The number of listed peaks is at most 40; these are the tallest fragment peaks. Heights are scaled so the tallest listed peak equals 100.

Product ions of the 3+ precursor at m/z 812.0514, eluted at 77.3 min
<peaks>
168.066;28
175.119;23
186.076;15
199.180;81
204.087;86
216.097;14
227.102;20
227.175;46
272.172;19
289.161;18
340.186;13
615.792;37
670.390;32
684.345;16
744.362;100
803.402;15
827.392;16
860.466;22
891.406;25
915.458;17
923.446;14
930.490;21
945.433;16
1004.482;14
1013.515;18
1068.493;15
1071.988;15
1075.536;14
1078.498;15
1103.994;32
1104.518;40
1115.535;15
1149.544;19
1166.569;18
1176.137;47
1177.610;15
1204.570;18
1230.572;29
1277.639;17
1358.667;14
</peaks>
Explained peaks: 175.119 is y1 +R, 289.161 is y2 +N, 744.362 is y7, 891.406 is y8 +M[+15.9949], 1004.482 is y9 +I, 1230.572 is y11 +PE, 615.792 is y11++, 1075.536 is b9, 1204.570 is b10 +E, 340.186 is internal LEP
Proposed sequence: VC[+57.0215]KDMNLTLEPEIM[+15.9949]PAATDNR
How sure: 0.90
Modified residues: carbamidomethylation on C2 and oxidation on M14 | Calculated monoisotopic mass: 2433.1338 Da | Bonds covered: 7 of 20 | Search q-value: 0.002 | Measured neutral mass: 2433.132 Da | Residues whose order the peaks leave open: V1-L9, P11-E12, P15-D19

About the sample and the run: Protease used: trypsin.